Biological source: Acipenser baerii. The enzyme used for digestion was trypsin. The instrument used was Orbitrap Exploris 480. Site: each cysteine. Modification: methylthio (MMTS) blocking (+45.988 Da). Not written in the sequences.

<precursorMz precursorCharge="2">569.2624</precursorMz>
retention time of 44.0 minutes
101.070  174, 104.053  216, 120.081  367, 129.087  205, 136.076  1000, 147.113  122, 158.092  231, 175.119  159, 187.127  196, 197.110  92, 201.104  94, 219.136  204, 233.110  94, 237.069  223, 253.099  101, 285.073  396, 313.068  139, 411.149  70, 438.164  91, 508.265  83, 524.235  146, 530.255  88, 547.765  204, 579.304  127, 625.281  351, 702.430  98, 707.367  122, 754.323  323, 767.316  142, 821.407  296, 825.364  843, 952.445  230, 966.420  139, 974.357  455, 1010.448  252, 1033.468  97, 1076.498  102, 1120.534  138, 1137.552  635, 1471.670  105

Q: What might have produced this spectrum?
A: NAMNQAFWR (fairly confident)

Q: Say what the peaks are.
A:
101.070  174 imm. Q, 104.053  216 imm. M, 120.081  367 imm. F, 129.087  205 unassigned, 136.076  1000 unassigned, 147.113  122 unassigned, 158.092  231 a2, 175.119  159 y1, 187.127  196 unassigned, 197.110  92 unassigned, 201.104  94 unassigned, 219.136  204 unassigned, 233.110  94 unassigned, 237.069  223 unassigned, 253.099  101 unassigned, 285.073  396 unassigned, 313.068  139 unassigned, 411.149  70 unassigned, 438.164  91 unassigned, 508.265  83 y3, 524.235  146 unassigned, 530.255  88 unassigned, 547.765  204 unassigned, 579.304  127 y4, 625.281  351 unassigned, 702.430  98 unassigned, 707.367  122 y5, 754.323  323 unassigned, 767.316  142 unassigned, 821.407  296 y6, 825.364  843 unassigned, 952.445  230 y7, 966.420  139 unassigned, 974.357  455 unassigned, 1010.448  252 unassigned, 1033.468  97 unassigned, 1076.498  102 unassigned, 1120.534  138 unassigned, 1137.552  635 unassigned, 1471.670  105 unassigned